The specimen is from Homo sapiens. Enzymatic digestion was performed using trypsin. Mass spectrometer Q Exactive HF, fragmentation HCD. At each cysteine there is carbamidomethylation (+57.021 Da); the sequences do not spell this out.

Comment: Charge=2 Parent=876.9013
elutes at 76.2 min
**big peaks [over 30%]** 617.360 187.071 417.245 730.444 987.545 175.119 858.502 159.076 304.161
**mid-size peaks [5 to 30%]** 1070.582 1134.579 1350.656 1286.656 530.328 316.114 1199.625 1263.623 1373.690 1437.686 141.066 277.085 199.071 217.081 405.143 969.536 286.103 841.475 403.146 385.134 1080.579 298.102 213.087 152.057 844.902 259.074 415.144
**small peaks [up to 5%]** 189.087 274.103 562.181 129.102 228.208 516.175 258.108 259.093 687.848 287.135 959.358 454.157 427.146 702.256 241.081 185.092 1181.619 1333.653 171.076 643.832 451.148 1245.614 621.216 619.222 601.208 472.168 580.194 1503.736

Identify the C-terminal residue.
R, arginine.

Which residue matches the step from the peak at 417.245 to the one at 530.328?
They sit 113.083 apart, and that matches leucine or isoleucine (L/I) (residue mass 113.084).

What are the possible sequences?
GEESSEM(+15.99)EQISIIER
Confidence: 99%

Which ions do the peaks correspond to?
159.076 is a(2); 175.119 is y(1); 187.071 is b(2); 189.087 is internal ES-CO; 199.071 is internal ES-H2O; 217.081 is internal ES; 241.081 is internal EE-H2O; 258.108 is internal EQ; 259.074 is internal EM(+15.99)-H2O; 259.093 is internal EE; 277.085 is internal EM(+15.99); 287.135 is y(2)-NH3; 298.102 is b(3)-H2O; 304.161 is y(2); 316.114 is b(3); 385.134 is b(4)-H2O; 403.146 is b(4); 405.143 is internal M(+15.99)EQ; 417.245 is y(3); 451.148 is internal SSEM(+15.99); 472.168 is b(5)-H2O; 530.328 is y(4); 601.208 is b(6)-H2O; 617.360 is y(5); 619.222 is b(6); 702.256 is b(7)-CH4SO; 730.444 is y(6); 841.475 is y(7)-NH3; 844.902 is precursor-CH4SO²⁺; 858.502 is y(7); 959.358 is b(9)-CH4SO; 969.536 is y(8)-H2O; 987.545 is y(8); 1070.582 is y(9)-CH4SO; 1134.579 is y(9); 1199.625 is y(10)-CH4SO; 1245.614 is y(10)-H2O; 1263.623 is y(10); 1286.656 is y(11)-CH4SO; 1350.656 is y(11); 1373.690 is y(12)-CH4SO; 1437.686 is y(12)

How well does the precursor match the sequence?
The calculated value is m/z 876.9015, and the resulting error is -0.2 ppm.

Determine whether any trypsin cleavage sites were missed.
The peptide contains none.

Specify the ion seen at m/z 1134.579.
You are looking at y(9) at m/z 1134.579, which corresponds to the last 9 residues (MEQISIIER), charge 1+.